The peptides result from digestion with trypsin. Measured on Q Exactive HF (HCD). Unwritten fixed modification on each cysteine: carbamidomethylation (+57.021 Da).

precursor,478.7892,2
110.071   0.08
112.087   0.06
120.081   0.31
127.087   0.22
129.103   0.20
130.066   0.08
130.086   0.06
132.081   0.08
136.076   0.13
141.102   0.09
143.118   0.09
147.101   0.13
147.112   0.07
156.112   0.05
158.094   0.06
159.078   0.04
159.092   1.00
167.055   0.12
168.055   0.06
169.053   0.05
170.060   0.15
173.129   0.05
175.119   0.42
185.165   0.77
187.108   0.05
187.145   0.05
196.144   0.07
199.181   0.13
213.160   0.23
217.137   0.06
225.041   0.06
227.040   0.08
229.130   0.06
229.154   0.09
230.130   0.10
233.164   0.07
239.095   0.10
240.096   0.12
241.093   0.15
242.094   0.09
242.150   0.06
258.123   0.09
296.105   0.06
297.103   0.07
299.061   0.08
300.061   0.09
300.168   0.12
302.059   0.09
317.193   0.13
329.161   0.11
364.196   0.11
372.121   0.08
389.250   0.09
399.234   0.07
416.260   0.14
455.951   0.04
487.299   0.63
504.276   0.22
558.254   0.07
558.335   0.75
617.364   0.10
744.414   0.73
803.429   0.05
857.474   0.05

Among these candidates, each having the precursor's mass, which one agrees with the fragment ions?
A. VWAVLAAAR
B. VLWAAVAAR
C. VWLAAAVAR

Option B.

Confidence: 0.99
Peak identities: 112.09 imm. R-NH3, 158.09 y1-NH3, 159.09 imm. W, 175.12 y1, 185.17 a2, 213.16 b2, 229.13 y2-NH3, 230.13 internal-WA-CO, 242.15 internal-AAV, 258.12 internal-WA, 300.17 y3-NH3, 317.19 y3, 329.16 internal-WAA, 364.20 y7-NH3^2, 416.26 y4, 487.30 y5, 558.34 y6, 744.41 y7